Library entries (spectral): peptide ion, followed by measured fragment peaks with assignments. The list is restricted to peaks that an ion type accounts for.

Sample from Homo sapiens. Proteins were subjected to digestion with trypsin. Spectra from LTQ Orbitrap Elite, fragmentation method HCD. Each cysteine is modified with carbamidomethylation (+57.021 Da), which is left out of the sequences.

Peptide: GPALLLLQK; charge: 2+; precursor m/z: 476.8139
127.086	100	a2
129.102	25	y1-H2O
130.086	17	y1-NH3
141.101	9	internal PA-CO
147.113	32	y1
155.081	79	b2
157.133	6	internal AL-CO
169.097	11	internal PA
185.127	4	internal AL
198.123	8	a3
199.180	9	internal LL-CO
226.119	63	b3
227.175	20	internal LL
242.149	13	internal LQ
257.160	15	y2-H2O
258.144	26	y2-NH3
275.171	27	y2
282.181	7	internal PAL
298.212	20	internal ALL
311.208	19	a4
339.203	10	b4
340.258	13	internal LLL
355.235	9	internal LLQ
388.255	31	y3
395.263	4	internal PALL
411.295	15	internal ALLL
424.289	7	a5
448.300	7	y8^2
452.286	7	b5
468.316	6	internal LLLQ
501.339	33	y4
614.422	52	y5
727.507	37	y6
781.520	4	y7-NH3
798.542	52	y7
Confidence: 99%

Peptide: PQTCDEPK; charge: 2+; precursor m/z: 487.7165
129.102	21	y1-H2O
130.085	5	y1-NH3
147.112	16	y1
198.123	26	a2
226.118	39	b2
226.154	16	y2-H2O
244.165	100	y2
245.075	4	internal DE
262.083	6	internal TC
276.064	3	internal CD
327.166	6	b3
355.197	31	y3-H2O
373.206	6	y3
377.112	9	internal TCD
405.105	8	internal CDE
430.182	6	y7-H2O^2
478.708	8	p-H2O^2
479.203	13	p-NH3^2
506.151	12	internal TCDE
584.210	4	b5-H2O
585.196	11	b5-NH3
602.225	18	b5
648.262	13	y5
713.251	7	b6-H2O
749.310	67	y6
859.369	12	y7-H2O
860.345	29	y7-NH3
877.372	37	y7
Confidence: 99%

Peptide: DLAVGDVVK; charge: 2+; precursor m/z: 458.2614
129.102	4	y1-H2O
130.086	2	y1-NH3
143.118	5	internal AV-CO
147.112	7	y1
171.113	4	internal AV
201.123	100	a2
229.118	29	b2
246.182	10	y2
272.123	11	internal VGD
300.155	8	b3
345.248	5	y3
371.191	7	internal VGDV
517.297	22	y5
616.362	21	y6
687.402	44	y7
Confidence: 99%

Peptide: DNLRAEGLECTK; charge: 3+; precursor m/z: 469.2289
129.102	100	y1-H2O
130.086	17	y1-NH3
133.043	35	C(cam) immonium
147.112	20	y1
230.080	9	b2
248.160	16	y2
408.189	17	y3
482.234	12	b4-NH3
519.220	19	y4-H2O
532.261	14	y9^2
537.232	45	y4
588.801	30	y10^2
630.290	9	b11^2
707.333	19	y6
739.331	16	b7-NH3
756.355	16	b7
Confidence: 99%